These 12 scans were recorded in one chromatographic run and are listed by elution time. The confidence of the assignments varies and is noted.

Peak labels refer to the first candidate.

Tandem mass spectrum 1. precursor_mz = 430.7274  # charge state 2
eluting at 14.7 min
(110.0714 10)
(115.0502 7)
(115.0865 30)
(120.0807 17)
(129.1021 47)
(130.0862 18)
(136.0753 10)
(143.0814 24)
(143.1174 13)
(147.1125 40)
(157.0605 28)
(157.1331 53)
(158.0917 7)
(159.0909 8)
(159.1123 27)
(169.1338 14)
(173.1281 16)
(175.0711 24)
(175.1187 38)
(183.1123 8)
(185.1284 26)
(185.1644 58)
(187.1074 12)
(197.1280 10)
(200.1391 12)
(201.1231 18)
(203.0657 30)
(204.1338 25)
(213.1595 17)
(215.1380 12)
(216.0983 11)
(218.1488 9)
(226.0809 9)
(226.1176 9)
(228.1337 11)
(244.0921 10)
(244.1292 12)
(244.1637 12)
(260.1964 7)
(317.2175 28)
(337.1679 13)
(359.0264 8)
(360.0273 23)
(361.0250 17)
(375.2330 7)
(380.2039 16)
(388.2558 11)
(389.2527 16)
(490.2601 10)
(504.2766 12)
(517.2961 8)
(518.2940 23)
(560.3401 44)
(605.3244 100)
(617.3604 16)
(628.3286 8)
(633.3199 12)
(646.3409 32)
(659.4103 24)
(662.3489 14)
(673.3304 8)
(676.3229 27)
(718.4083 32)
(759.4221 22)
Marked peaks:
m/z 158.0917: y1-17
m/z 175.1187: y1
m/z 216.0983: a2
m/z 226.0809: b2-18
m/z 244.0921: b2
m/z 244.1292: y4-17(2+)
m/z 375.2330: y3
m/z 504.2766: y4
m/z 617.3604: y5
What it could be:
  NELESIR: fairly high, 90%
Modified residues: none
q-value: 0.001
Likely co-fragmented peptide: AALSETLR (2+, m/z 430.74): b2 143.0814, y3 389.2527, y4 518.2940, y5 605.3244, y6 718.4083

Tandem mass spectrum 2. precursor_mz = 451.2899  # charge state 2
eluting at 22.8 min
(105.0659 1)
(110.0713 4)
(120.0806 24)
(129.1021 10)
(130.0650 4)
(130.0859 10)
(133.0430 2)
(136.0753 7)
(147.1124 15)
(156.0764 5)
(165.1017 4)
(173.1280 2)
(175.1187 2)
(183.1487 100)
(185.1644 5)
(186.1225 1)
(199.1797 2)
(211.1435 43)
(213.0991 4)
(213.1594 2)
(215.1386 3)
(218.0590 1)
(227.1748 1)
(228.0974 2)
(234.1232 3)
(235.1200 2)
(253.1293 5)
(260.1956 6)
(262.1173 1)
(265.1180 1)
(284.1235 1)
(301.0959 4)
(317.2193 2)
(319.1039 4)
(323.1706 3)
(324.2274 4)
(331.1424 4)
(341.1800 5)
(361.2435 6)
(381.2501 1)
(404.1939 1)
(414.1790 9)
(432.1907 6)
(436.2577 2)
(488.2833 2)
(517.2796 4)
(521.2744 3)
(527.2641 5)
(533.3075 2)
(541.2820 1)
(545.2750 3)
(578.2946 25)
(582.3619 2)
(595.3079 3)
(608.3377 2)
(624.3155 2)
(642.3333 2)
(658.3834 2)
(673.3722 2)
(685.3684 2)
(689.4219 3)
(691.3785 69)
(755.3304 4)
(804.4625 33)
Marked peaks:
m/z 129.1021: y1-18
m/z 130.0859: y1-17
m/z 147.1124: y1
m/z 185.1644: a2
m/z 213.1594: b2
m/z 689.4219: y6
What it could be:
  IVLTQISK: medium, 75%
  anything else: very low, 25%

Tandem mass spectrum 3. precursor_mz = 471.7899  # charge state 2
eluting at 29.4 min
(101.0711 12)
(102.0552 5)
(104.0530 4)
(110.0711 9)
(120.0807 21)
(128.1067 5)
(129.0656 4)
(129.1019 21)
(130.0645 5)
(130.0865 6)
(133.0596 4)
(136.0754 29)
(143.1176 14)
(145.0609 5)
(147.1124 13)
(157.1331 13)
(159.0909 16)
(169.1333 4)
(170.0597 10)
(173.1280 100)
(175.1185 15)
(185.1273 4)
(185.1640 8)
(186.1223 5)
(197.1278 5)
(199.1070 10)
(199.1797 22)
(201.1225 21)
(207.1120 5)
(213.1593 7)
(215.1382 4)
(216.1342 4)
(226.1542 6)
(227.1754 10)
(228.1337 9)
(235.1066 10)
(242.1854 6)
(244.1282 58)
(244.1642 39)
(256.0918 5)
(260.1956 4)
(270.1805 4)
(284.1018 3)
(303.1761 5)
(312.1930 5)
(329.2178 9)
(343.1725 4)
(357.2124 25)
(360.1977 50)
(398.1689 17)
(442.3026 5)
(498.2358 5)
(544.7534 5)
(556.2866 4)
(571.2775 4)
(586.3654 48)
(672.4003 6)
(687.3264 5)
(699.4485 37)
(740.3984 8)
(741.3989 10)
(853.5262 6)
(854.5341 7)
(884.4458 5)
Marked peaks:
m/z 145.0609: b2
m/z 175.1185: y1
m/z 216.1342: a3
m/z 244.1282: b3
m/z 270.1805: GVL internal
m/z 303.1761: y3
m/z 329.2178: a4
m/z 343.1725: y4-17
m/z 357.2124: b4
m/z 360.1977: y4
m/z 586.3654: y6
m/z 699.4485: y7
What it could be:
  SGVLILGAGR: high, 99%
Modified residues: none
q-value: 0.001

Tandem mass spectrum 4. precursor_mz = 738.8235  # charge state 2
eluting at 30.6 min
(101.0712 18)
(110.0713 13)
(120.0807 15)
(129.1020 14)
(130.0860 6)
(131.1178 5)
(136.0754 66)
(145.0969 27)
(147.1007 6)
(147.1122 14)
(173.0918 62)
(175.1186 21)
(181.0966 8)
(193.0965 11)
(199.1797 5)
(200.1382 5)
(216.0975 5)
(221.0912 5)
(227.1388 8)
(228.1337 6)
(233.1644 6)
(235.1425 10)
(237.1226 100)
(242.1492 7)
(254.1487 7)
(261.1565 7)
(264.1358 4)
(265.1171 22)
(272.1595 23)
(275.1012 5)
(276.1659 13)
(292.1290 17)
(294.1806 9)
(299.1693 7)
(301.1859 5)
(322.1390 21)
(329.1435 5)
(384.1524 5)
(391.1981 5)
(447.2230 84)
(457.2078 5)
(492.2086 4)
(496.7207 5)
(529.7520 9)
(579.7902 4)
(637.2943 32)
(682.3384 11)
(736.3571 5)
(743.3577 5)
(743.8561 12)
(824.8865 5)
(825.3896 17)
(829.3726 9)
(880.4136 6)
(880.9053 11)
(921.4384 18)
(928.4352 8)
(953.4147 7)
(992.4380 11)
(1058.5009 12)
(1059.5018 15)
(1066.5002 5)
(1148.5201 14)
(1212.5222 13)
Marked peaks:
m/z 120.0807: imm F
m/z 129.1020: y1-18
m/z 130.0860: y1-17
m/z 136.0754: imm Y
m/z 147.1122: y1
m/z 237.1226: a2
m/z 265.1171: b2
m/z 294.1806: y2
m/z 322.1390: b3
m/z 384.1524: YGY internal
m/z 496.7207: y8(2+)
m/z 682.3384: y6
m/z 829.3726: y7
m/z 928.4352: y8-64
m/z 992.4380: y8
m/z 1148.5201: y10-64
m/z 1212.5222: y10
What it could be:
  TYGYYM(+15.99)SSDVFK: high, 99%
Modified residues: oxidation on M6
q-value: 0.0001
Likely co-fragmented peptide: TAVYQYGGVDVHGQVPSYDR (3+, m/z 737.69): b2 173.0918, y1 175.1186, b3 272.1595, y5 637.2943, y6 736.3571, y8 921.4384, y9 1058.5009

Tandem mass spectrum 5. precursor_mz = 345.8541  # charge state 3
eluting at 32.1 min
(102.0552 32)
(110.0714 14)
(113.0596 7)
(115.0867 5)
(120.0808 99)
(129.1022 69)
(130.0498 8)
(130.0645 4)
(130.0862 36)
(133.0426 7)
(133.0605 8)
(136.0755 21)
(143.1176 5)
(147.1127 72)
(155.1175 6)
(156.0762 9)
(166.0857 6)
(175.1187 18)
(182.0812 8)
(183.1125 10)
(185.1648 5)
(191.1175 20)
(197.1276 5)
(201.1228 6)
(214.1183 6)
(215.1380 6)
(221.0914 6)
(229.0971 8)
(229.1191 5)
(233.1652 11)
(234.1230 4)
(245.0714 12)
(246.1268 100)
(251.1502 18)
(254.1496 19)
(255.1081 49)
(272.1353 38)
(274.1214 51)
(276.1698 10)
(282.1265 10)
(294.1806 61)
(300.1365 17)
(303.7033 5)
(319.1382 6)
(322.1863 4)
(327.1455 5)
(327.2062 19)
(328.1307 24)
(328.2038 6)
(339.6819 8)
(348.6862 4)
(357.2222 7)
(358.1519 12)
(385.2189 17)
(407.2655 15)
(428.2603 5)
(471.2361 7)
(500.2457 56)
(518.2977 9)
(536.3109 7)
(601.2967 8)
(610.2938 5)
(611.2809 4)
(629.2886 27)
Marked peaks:
m/z 102.0552: imm E
m/z 120.0808: imm F
m/z 129.1022: y1-18
m/z 130.0862: y1-17
m/z 147.1127: y1
m/z 201.1228: LD-28 internal
m/z 229.1191: LD internal
m/z 255.1081: b2-17
m/z 272.1353: b2
m/z 276.1698: y2-18
m/z 294.1806: y2
m/z 357.2222: a3
m/z 385.2189: b3
m/z 407.2655: y3
m/z 500.2457: b4
m/z 518.2977: y4-18
m/z 536.3109: y4
m/z 601.2967: a5
m/z 611.2809: b5-18
m/z 629.2886: b5
What it could be:
  DRLDELFK: high, 99%
Modified residues: none
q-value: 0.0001

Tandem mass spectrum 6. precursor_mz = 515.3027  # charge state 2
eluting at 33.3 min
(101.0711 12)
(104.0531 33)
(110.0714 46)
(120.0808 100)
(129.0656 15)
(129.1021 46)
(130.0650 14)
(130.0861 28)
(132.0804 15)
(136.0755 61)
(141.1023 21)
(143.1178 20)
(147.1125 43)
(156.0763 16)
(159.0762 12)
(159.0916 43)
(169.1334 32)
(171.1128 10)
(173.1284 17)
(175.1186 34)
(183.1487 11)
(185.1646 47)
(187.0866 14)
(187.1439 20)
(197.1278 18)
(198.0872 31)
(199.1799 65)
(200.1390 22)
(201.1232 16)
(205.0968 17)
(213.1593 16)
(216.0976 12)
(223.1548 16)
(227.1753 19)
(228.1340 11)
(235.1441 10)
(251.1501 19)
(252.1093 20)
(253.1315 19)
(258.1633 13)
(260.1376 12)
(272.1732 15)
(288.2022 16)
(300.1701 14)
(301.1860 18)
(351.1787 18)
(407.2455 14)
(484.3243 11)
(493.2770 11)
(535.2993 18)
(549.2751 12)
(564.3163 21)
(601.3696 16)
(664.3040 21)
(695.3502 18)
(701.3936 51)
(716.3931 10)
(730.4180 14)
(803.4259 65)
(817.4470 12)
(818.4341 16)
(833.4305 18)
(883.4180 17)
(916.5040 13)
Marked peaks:
m/z 175.1186: y1
m/z 199.1799: a2
m/z 227.1753: b2
m/z 301.1860: y5(2+)
m/z 601.3696: y5
m/z 716.3931: y6
m/z 803.4259: y7
m/z 916.5040: y8
What it could be:
  LLSDIELAR: high, 99%
Modified residues: none
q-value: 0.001

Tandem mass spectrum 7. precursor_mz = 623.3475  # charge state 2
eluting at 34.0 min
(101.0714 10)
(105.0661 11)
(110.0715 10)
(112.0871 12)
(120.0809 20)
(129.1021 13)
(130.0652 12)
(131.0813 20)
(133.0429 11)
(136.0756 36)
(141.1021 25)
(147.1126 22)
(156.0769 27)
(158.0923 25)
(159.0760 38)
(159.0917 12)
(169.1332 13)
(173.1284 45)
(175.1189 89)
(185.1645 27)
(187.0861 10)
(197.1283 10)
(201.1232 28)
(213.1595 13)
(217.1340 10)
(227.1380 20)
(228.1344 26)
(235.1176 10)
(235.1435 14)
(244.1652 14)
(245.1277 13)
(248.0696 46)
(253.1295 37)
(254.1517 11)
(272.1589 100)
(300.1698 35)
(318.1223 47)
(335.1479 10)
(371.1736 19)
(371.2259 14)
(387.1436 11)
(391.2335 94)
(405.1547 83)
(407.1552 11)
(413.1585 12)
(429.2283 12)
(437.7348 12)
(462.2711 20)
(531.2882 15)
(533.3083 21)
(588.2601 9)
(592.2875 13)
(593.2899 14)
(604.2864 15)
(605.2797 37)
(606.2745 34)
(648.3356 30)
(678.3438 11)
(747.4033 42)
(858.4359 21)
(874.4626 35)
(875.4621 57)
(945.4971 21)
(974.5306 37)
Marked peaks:
m/z 101.0714: imm Q
m/z 120.0809: imm F
m/z 129.1021: y1-18
m/z 131.0813: a2
m/z 147.1126: y1
m/z 159.0760: b2
m/z 244.1652: a3
m/z 254.1517: b3-18
m/z 272.1589: b3
m/z 371.2259: b4
m/z 391.2335: y3
m/z 429.2283: y8-18(2+)
m/z 462.2711: y4
m/z 533.3083: y5
m/z 648.3356: y6
m/z 747.4033: y7
m/z 858.4359: y8-17
m/z 875.4621: y8
m/z 974.5306: y9
What it could be:
  SAIVQVDAAPFK: high, 99%
Modified residues: none
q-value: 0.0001

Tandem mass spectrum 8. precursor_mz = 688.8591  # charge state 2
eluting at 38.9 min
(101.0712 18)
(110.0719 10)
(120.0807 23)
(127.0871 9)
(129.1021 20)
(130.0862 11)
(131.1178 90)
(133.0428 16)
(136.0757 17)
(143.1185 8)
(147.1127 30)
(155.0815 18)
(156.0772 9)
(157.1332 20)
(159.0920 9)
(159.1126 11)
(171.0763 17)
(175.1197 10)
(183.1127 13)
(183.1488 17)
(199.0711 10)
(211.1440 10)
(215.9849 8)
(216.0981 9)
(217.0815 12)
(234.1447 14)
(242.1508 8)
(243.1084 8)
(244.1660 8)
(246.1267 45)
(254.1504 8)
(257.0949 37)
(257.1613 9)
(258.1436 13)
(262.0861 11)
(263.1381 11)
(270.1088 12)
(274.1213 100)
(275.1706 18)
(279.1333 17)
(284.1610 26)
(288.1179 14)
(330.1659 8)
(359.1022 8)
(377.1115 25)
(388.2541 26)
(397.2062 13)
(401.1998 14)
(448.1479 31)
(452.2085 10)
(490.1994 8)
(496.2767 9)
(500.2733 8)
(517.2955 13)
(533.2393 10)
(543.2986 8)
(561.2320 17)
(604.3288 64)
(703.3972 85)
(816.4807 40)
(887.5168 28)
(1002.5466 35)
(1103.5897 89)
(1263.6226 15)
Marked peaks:
m/z 101.0712: imm Q
m/z 129.1021: y1-18
m/z 130.0862: y1-17
m/z 133.0428: imm C(cam)
m/z 147.1127: y1
m/z 199.0711: TD-18 internal
m/z 217.0815: TD internal
m/z 242.1508: LQ internal
m/z 246.1267: a2
m/z 257.1613: y2-18
m/z 258.1436: y2-17
m/z 262.0861: C(+57.02)T internal
m/z 270.1088: TDA-18 internal
m/z 274.1213: b2
m/z 275.1706: y2
m/z 288.1179: TDA internal
m/z 330.1659: SEL internal
m/z 359.1022: C(+57.02)TD-18 internal
m/z 377.1115: C(+57.02)TD internal
m/z 388.2541: y3
m/z 401.1998: TDAI internal
m/z 448.1479: C(+57.02)TDA internal
m/z 490.1994: b4
m/z 500.2733: y4-17
m/z 517.2955: y4
m/z 533.2393: a5
m/z 543.2986: y10-18(2+)
m/z 561.2320: b5
m/z 604.3288: y5
m/z 703.3972: y6
m/z 816.4807: y7
m/z 887.5168: y8
m/z 1002.5466: y9
m/z 1103.5897: y10
m/z 1263.6226: y11
What it could be:
  IC(+57.02)TDAIVSELQK: high, 99%
Modified residues: carbamidomethylation on C2
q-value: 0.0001

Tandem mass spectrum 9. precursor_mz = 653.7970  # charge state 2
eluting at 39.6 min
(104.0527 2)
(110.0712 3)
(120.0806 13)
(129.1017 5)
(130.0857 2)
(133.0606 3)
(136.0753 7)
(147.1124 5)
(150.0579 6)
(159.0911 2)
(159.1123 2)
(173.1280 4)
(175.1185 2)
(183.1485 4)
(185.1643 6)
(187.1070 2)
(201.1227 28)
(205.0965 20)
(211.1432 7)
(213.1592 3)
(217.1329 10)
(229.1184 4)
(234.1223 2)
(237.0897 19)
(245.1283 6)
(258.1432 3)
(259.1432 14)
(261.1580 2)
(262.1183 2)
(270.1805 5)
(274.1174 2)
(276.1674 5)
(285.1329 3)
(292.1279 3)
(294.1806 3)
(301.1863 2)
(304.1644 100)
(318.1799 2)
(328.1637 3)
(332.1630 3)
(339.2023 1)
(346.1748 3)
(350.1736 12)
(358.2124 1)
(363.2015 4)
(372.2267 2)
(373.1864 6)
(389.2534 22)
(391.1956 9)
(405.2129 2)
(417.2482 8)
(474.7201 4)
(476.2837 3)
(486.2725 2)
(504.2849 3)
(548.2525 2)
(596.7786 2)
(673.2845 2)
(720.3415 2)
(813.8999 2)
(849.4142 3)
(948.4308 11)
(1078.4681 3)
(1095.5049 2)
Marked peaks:
m/z 120.0806: imm F
m/z 129.1017: y1-18
m/z 130.0857: y1-17
m/z 136.0753: imm Y
m/z 147.1124: y1
m/z 201.1227: a2
m/z 229.1184: b2
m/z 294.1806: y2
m/z 389.2534: y3-18
m/z 1078.4681: y8
What it could be:
  VEDDYDYLFK: fairly high, 90%
Modified residues: none
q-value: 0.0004

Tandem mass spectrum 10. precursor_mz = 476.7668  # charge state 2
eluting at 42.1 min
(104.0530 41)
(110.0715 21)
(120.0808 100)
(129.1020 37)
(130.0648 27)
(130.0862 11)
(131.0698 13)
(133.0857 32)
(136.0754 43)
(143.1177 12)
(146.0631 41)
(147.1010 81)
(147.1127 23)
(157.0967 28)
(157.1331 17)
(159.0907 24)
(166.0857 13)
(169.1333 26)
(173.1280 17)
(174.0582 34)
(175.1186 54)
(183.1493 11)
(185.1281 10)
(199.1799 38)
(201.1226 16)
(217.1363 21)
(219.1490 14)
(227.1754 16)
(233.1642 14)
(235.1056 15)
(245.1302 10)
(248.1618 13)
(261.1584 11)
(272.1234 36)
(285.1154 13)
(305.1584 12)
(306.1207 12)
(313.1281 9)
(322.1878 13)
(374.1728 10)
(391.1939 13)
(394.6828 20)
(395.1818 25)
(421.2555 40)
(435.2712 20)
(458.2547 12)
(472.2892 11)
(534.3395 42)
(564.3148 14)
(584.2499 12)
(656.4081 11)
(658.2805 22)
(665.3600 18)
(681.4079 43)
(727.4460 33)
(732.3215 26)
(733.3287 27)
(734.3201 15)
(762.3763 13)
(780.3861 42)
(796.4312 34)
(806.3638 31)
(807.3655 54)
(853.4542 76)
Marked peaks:
m/z 120.0808: imm F
m/z 129.1020: a2
m/z 157.0967: b2
m/z 175.1186: y1
m/z 272.1234: b3
m/z 305.1584: y2-17
m/z 322.1878: y2
m/z 421.2555: y3
m/z 534.3395: y4
m/z 681.4079: y5
m/z 796.4312: y6
m/z 853.4542: y7
What it could be:
  VGDFIVFR: high, 99%
Modified residues: none
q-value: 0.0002

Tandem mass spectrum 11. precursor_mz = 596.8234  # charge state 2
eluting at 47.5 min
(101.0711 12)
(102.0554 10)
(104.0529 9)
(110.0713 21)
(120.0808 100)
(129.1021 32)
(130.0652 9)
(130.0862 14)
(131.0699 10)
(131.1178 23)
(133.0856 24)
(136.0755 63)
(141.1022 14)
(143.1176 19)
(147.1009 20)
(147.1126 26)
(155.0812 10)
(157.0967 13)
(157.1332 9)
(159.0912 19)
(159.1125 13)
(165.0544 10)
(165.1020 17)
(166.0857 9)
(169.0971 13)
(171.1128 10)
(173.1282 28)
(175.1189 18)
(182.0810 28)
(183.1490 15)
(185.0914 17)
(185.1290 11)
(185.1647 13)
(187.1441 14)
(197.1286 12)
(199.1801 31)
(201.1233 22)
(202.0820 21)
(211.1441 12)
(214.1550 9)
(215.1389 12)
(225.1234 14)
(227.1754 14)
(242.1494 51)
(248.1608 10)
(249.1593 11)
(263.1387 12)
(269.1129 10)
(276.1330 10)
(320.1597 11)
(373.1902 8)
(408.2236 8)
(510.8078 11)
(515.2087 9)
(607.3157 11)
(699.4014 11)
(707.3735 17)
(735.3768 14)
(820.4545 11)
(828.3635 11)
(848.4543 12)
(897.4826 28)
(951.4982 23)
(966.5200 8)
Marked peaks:
m/z 101.0711: imm Q
m/z 104.0529: imm M
m/z 120.0808: imm F
m/z 129.1021: y1-18
m/z 130.0862: y1-17
m/z 147.1126: y1
m/z 214.1550: a2
m/z 225.1234: b2-17
m/z 242.1494: b2
m/z 373.1902: b3
m/z 408.2236: y3
m/z 707.3735: y6
m/z 820.4545: y7
m/z 951.4982: y8
What it could be:
  IQMLADLNFK: high, 99%
Modified residues: none
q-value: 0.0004

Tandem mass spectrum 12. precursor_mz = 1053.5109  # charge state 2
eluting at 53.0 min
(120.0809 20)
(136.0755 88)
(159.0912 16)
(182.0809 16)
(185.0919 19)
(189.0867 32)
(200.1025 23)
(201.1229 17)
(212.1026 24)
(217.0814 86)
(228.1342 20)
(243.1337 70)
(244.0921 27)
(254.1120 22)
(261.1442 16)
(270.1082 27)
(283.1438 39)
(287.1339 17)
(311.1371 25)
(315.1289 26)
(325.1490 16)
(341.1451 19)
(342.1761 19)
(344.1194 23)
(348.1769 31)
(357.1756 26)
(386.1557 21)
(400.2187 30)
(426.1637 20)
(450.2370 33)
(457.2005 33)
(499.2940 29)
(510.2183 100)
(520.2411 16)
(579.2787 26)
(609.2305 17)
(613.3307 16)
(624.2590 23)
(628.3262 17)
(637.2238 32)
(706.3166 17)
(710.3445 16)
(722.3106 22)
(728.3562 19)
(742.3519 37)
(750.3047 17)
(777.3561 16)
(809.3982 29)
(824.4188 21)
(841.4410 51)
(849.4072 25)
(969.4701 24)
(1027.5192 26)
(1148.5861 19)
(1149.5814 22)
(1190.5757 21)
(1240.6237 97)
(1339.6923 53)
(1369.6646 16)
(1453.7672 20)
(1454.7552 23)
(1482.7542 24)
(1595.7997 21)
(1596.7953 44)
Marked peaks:
m/z 120.0809: imm F
m/z 136.0755: imm Y
m/z 201.1229: y2-17
m/z 283.1438: a2
m/z 311.1371: b2
m/z 342.1761: NNL internal
m/z 344.1194: DNN internal
m/z 426.1637: b3
m/z 450.2370: y4
m/z 457.2005: DNNL internal
m/z 520.2411: NLYE internal
m/z 579.2787: y5
m/z 637.2238: b5-17
m/z 750.3047: b6-17
m/z 969.4701: y8
m/z 1240.6237: y11
m/z 1339.6923: y12
What it could be:
  YFDNNLVGTINLYETMAK: fairly high, 90%
Modified residues: none
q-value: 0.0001

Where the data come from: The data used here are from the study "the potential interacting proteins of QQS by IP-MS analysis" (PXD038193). Origin (species): Arabidopsis thaliana. Protein digestion was performed with trypsin. The instrument in this experiment was LTQ; ions were fragmented by HCD.